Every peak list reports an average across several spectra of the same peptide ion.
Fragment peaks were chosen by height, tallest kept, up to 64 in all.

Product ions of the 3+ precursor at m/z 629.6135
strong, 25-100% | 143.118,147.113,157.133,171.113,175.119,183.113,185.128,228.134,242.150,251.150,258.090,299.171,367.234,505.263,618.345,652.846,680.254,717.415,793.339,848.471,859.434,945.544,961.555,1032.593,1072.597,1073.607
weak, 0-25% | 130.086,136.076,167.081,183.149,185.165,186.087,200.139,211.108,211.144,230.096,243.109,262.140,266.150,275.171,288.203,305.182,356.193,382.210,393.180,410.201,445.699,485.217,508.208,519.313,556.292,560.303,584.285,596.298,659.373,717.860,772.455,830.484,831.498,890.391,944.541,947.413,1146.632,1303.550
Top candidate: AGVPC[Carbamidomethyl]VPGSDGPLGDDMDK - high
Mods: carbamidomethylation on C5; Monoisotopic mass: 1885.8186 Da; Matched intensity: 23%; Bond coverage: 11 of 18
Identified fragments: y1 (147.113); y2 (262.140); y3 (393.180); y4 (508.208); y6 (680.254); y7 (793.339); y8 (890.391); y8(2+) (445.699); y9 (947.413); y13 (1303.550); b3 (228.134); b5 (485.217); b6 (584.285); y1-NH3 (130.086); a3 (200.139); a6 (556.292)

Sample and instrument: Material from Escherichia coli was analysed. Which fragmentation method? HCD.